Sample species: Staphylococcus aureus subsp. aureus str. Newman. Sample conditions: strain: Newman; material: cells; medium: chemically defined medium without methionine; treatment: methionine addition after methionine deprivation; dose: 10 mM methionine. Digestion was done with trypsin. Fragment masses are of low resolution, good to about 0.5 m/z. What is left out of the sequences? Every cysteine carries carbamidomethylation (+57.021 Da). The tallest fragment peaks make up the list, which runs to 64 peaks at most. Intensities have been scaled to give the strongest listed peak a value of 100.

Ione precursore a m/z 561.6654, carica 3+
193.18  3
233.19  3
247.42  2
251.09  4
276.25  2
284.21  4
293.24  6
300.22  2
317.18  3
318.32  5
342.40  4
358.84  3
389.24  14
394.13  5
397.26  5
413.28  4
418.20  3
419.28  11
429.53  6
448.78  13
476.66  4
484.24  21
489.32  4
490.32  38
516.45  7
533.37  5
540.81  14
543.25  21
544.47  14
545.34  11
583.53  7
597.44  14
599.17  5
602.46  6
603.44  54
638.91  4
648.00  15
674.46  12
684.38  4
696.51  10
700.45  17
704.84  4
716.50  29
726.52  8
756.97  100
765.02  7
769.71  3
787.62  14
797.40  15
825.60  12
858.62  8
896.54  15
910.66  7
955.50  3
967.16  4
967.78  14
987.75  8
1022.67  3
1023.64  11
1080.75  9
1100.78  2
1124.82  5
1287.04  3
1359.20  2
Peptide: AVLIDAIEAALITAYK[+8.0142], high
Mods: a heavy SILAC label on K16; Formula: C72[13C]6H131N15[15N]2O23; Calculated monoisotopic mass: 1681.9746 Da; Precursor error: -0.1 ppm; Explained intensity: 68%; Bonds covered: 13 of 15; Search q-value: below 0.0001; Source protein: Transcription termination/antitermination protein NusA (nusA, A0A0H3K8E2); Protein positions: 22-37; Taxon: Staphylococcus aureus; Observed mass: 1681.974 Da
Matched peaks: b3 at 284.21; y2-H2O at 300.22; y2 at 318.32; y6^2+ at 358.84; y3 at 389.24; b4 at 397.26; b8^2+ at 413.28; b9^2+ at 448.78; b10^2+ at 484.24; y4 at 490.32; b11^2+ at 540.81; b6 at 583.53; b12^2+ at 597.44; y5 at 603.44; b13-H2O^2+ at 638.91; b13^2+ at 648.00; b14-H2O^2+ at 674.46; b7 at 696.51; y13^2+ at 700.45; y6 at 716.50; y14^2+ at 756.97; b15^2+ at 765.02; y7 at 787.62; b8 at 825.60; y8 at 858.62; b9 at 896.54; y9 at 987.75; b11 at 1080.75; y10 at 1100.78